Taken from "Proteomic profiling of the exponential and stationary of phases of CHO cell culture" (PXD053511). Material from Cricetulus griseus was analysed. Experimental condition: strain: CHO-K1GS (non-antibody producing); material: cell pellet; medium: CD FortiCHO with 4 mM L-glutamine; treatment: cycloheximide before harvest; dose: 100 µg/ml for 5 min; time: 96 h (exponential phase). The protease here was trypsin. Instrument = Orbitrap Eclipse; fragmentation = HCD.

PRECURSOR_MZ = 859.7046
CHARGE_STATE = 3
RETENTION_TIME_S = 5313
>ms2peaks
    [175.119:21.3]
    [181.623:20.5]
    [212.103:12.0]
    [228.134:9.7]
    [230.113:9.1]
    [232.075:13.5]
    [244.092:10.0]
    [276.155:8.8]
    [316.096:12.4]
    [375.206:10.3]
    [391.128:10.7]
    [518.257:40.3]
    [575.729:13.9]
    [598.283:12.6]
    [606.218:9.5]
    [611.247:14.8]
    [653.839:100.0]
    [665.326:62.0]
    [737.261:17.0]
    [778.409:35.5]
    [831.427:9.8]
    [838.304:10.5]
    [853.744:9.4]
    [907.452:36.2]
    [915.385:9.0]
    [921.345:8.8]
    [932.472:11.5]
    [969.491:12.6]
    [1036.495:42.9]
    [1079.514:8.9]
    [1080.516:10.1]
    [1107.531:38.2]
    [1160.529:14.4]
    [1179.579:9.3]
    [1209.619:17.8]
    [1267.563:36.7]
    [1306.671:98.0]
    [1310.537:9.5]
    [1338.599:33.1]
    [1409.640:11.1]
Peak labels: y2 +EK (276.155) | y4 +NQ (518.257) | y5 +F (665.326) | y6 +L (778.409) | y7 +E (907.452) | y8 +E (1036.495) | y9 +A (1107.531) | y10 +C[Carbamidomethyl] (1267.563) | y11 +A (1338.599) | y12 +A (1409.640) | b4 (391.128) | b6 +SQ (606.218) | b7 +M (737.261) | b8 +T (838.304) | b13 (1310.537) | b3-H2O (316.096) | b9-H2O (921.345) | internal TQ-H2O (212.103) | internal TQ (230.113) | internal AC[Carbamidomethyl] (232.075)
Best hit: DSMGSQMTTQTAAC[Carbamidomethyl]AEELFNQEK
Probability correct: 0.99
Modifications: carbamidomethylation on C14 | Theoretical neutral mass: 2576.0829 Da | Error: +3.5 ppm | Intensity explained: 52% | Bond coverage: 14 of 22 | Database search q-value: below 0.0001 | Measured neutral mass: 2576.092 Da | Stretches of unproven order: D1-G4, S5-Q6, T9-T11, N20-Q21, E22-K23
Probable co-eluting peptide: NENPVDYTVQIPPSTTYAITPMK, charge 3, m/z 860.43; its peaks: b2 (244.092) | y3 (375.206) | b10 (1160.529) | y11 (1209.619) | y12 (1306.671)